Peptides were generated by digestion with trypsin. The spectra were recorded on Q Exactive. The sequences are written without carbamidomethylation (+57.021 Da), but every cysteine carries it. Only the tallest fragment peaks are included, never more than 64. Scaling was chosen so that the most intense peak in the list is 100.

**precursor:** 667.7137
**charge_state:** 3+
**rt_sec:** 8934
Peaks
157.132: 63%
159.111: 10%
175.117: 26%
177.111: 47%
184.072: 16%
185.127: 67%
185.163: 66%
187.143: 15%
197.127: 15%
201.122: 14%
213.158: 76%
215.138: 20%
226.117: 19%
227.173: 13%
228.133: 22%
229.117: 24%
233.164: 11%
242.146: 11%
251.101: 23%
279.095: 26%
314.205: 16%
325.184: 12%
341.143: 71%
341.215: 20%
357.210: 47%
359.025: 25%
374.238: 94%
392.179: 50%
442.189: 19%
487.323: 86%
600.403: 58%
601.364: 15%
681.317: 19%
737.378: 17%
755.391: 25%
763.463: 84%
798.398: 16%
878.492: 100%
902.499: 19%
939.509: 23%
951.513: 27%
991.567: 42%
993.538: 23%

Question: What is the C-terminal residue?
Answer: K (lysine).

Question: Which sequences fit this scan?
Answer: VLTPQDTLAAIDYLINLK (prob. 99%)

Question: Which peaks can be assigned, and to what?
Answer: [(878.492, "y7"), (374.238, "y3"), (487.323, "y4"), (763.463, "y6"), (213.158, "b2"), (341.143, "int. PQD"), (185.127, "int. LA"), (185.163, "a2"), (157.132, "int. LA-CO"), (600.403, "y5"), (392.179, "int. IDY"), (357.210, "y3-NH3"), (991.567, "y8"), (951.513, "y17^2"), (279.095, "int. DY"), (755.391, "b7"), (229.117, "int. ID"), (939.509, "b9"), (251.101, "int. DY-CO"), (228.133, "int. IN"), (215.138, "int. LT"), (341.215, "int. LIN"), (442.189, "int. TPQD"), (226.117, "int. PQ"), (737.378, "b7-H2O"), (314.205, "b3"), (197.127, "int. LT-H2O"), (187.143, "int. LT-CO"), (201.122, "int. ID-CO"), (227.173, "int. LI")]

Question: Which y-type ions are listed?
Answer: y3, y4, y5, y6, y7, y8 and y17.

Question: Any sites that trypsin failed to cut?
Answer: It has none.